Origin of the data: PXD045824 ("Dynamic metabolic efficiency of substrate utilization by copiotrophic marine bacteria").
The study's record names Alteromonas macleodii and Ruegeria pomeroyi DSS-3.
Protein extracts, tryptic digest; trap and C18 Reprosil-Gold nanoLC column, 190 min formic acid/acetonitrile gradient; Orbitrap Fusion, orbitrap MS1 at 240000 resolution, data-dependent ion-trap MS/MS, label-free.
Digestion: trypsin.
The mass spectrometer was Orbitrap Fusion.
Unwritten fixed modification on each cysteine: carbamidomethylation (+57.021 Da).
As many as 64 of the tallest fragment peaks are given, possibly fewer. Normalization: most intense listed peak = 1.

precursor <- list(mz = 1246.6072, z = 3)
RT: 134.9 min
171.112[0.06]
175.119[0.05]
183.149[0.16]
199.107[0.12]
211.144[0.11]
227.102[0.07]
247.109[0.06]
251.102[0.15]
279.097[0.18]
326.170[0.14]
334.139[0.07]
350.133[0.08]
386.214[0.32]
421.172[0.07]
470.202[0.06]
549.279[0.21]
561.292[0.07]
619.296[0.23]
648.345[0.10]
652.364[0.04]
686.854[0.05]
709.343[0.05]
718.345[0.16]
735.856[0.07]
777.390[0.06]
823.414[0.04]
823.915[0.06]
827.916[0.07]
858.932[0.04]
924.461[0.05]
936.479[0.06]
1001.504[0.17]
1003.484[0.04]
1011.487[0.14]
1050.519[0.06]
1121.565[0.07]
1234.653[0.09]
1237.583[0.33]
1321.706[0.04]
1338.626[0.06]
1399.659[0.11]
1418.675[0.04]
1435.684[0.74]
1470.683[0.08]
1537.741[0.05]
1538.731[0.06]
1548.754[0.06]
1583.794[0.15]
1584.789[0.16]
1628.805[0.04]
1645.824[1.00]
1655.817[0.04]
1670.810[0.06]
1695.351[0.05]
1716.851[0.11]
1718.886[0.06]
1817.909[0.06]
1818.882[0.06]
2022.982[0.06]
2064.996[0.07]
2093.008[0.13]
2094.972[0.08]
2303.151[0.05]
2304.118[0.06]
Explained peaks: 175.119 is y1 | 386.214 is y3 | 549.279 is y4 | 648.345 is y5 | 777.390 is y6 | 924.461 is y7 | 1011.487 is y8 | 1237.583 is y10 | 619.296 is y10^2 | 1338.626 is y11 | 1435.684 is y12 | 718.345 is y12^2 | 1548.754 is y13 | 1645.824 is y14 | 823.414 is y14^2 | 1716.851 is y15 | 858.932 is y15^2 | 1817.909 is y16 | 279.097 is b2 | 350.133 is b3 | 1001.504 is b9 | 1399.659 is b12 | 1470.683 is b13 | 735.856 is b13^2 | 1583.794 is b14 | 1670.810 is b15 | 2093.008 is b19 | 2303.151 is b21 | 1418.675 is y12-NH3 | 709.343 is y12-H2O^2 | 1628.805 is y14-NH3 | 251.102 is a2 | 2064.996 is a19 | 171.112 is int VA | 183.149 is int PL-CO | 199.107 is int PT | 211.144 is int PL | 227.102 is int PE | 326.170 is int PLD | 470.202 is int PWDA | 823.915 is y14^2 M+1 | 1584.789 is b14 M+1
ID: DYAPLDVARPWDAISSYTAPLPTPESFEVYPNR (0.99)
Mods: none
Molecular formula: C172H249N41O53
Calculated monoisotopic mass: 3736.8049 Da
Error: -1.4 ppm
Bond coverage: 21 of 32
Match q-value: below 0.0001
Taxon: Ruegeria pomeroyi
Precursor neutral mass: 3736.800 Da